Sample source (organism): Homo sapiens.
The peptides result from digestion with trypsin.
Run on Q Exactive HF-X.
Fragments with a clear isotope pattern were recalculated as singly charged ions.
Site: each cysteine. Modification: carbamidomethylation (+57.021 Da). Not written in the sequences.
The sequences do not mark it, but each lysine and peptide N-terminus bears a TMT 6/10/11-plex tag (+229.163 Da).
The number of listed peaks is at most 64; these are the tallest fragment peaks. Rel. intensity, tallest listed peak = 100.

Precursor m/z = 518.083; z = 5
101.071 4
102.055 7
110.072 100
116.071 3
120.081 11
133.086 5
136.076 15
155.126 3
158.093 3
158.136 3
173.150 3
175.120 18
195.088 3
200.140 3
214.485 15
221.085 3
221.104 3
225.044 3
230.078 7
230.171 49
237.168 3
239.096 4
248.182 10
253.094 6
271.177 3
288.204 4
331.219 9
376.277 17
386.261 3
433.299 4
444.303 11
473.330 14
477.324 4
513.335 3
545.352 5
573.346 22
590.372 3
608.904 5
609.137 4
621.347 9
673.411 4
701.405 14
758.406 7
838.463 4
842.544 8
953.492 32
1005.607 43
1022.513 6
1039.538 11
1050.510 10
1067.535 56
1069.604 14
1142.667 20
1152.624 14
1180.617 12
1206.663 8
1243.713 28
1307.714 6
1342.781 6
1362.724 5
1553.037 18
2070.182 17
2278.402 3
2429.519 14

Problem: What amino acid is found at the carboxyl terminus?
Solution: The residue is arginine (R).

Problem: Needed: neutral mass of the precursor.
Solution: Computed: 2585.379 Da. Method: (m/z − 1.00728) × 5.

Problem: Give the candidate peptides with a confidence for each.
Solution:
  TLEQHDNIVTHYKNM[+15.9949]IR (high, 99%)

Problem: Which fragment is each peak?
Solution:
| m/z | ion |
|---|---|
| 101.071 | immonium Q |
| 102.055 | immonium E |
| 110.072 | immonium H |
| 136.076 | immonium Y |
| 158.093 | y1-NH3 |
| 175.120 | y1 |
| 230.078 | internal-DN |
| 230.171 | intact tag |
| 253.094 | internal-HD |
| 271.177 | y2-NH3 |
| 288.204 | y2 |
| 331.219 | b1 |
| 444.303 | b2 |
| 545.352 | a3 |
| 573.346 | b3 |
| 673.411 | a4 |
| 701.405 | b4 |
| 838.463 | b5 |
| 842.544 | y5-CH4SO |
| 953.492 | b6 |
| 1005.607 | y6-CH4SO |
| 1039.538 | a7 |
| 1050.510 | b7-NH3 |
| 1067.535 | b7 |
| 1069.604 | y6 |
| 1142.667 | y7-CH4SO |
| 1152.624 | a8 |
| 1180.617 | b8 |
| 1206.663 | y7 |
| 1243.713 | y8-CH4SO |
| 1307.714 | y8 |
| 1342.781 | y9-CH4SO |
| 1362.724 | b10-H2O |

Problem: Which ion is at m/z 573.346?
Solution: The annotation at m/z 573.346 is b3, which stands for the first 3 residues (TLE), charge 1+.

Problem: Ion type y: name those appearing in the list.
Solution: y1, y2, y6, y7 and y8.

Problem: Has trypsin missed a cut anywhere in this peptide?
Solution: 1 missed: after K13.